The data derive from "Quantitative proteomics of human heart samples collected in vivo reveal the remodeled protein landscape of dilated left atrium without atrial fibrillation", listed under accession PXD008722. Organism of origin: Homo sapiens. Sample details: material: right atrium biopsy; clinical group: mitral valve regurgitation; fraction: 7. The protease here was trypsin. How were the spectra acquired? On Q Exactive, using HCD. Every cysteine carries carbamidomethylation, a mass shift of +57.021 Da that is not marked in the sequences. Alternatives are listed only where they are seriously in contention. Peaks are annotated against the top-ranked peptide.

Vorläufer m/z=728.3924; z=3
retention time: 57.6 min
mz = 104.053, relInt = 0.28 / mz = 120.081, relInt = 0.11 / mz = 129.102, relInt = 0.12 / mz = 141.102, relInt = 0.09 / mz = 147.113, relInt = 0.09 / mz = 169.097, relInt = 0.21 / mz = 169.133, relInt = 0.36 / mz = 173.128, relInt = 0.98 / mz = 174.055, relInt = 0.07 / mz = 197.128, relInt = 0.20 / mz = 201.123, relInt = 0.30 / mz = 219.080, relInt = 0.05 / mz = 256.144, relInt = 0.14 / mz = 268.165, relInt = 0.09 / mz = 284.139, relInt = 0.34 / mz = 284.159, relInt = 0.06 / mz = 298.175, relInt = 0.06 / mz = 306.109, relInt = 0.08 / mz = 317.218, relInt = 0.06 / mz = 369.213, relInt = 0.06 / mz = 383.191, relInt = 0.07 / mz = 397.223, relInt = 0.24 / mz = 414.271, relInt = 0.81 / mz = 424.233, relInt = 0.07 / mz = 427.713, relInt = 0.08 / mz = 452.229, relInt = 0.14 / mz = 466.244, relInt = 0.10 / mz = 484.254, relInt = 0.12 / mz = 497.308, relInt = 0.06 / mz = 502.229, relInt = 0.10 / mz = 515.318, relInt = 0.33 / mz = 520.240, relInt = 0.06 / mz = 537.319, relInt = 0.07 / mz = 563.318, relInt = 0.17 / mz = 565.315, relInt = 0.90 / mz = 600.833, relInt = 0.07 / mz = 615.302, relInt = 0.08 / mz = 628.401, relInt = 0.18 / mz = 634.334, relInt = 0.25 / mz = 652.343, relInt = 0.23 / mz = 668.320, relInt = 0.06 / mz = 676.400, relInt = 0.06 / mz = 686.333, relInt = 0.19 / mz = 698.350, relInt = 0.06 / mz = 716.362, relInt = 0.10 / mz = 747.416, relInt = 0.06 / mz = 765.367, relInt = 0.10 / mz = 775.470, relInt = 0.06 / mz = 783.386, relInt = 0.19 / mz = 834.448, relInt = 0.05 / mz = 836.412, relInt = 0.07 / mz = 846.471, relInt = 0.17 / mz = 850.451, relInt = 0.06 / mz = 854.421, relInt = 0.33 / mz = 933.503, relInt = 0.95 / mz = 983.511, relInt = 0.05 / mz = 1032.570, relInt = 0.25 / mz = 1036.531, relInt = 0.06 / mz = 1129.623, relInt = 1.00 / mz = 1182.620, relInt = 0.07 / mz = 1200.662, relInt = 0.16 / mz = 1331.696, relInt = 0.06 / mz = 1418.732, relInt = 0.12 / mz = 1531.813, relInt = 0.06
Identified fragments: y1 +K at 147.113 | y3 +GL at 317.218 | y4 +P at 414.271 | y5 +T at 515.318 | y6 +I at 628.401 | y7 +W(+31.99) at 846.471 | y8 +S at 933.503 | y9 +V at 1032.570 | y10 +P at 1129.623 | y10^2 at 565.315 | y11 +A at 1200.662 | y11^2 at 600.833 | y12 +M at 1331.696 | y13 +S at 1418.732 | y14 +L at 1531.813 | b2 +SL at 201.123 | b3 +P at 298.175 | b4 +A at 369.213 | b6 +PW at 652.343 | y1-H2O at 129.102 | y5-H2O at 497.308 | y15-H2O^2 at 850.451 | b6-H2O at 634.334 | b7-H2O at 747.416 | b8-H2O at 834.448 | b10-H2O at 1036.531 | a2 at 173.128 | int. PA-CO at 141.102 | int. PA at 169.097 | int. PV-CO at 169.133 | int. PV at 197.128 | int. SM at 219.080 | int. PW-CO at 256.144 | int. APV at 268.165 | int. PW at 284.139 | int. PVS at 284.159 | int. SW(+31.99) at 306.109 | int. PWL at 397.223 | int. PAPW at 452.229 | int. PWLS at 484.254 | int. PVSW(+31.99) at 502.229 | int. SW(+31.99)IT at 520.240 | int. PWLSMA at 686.333 | int. PVSW(+31.99)IT at 716.362 | imm(M) at 104.053
Candidates, best first:
1. SLPAPWLSMAPVSW(+31.99)ITPGLK [90%]
Mods: dioxidation on W14
Elemental formula: C103H159N23O27S
Error: +2.6 ppm
Bond coverage: 16 of 19
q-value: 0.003
Source protein: Alpha-1B-glycoprotein (A1BG, P04217)
Location: 115-134
Taxon: Homo sapiens
Precursor neutral mass: 2182.155 Da
Order not fixed by the main ion series: S1-L2, P5-W6, G18-L19